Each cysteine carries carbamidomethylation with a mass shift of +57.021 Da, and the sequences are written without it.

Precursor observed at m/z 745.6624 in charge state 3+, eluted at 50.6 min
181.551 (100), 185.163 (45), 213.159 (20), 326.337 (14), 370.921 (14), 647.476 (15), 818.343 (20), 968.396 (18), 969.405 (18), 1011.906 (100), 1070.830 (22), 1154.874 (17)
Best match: VISGDQDLEENM(+15.99)DEDRPEK, 60%
Measured neutral mass: 2233.965 Da
Ion assignments:
a2: 185.163
b2: 213.159
y13²⁺: 818.343
y16²⁺: 968.396
y17²⁺: 1011.906

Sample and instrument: The material is from Mus musculus. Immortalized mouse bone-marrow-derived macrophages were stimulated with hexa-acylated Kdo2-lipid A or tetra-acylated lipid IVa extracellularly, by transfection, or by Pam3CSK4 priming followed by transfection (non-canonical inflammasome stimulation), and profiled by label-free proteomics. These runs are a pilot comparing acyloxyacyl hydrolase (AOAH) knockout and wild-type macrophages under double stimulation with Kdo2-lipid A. Proteolysis: trypsin. Note that the data were acquired on LTQ Orbitrap Elite with HCD fragmentation.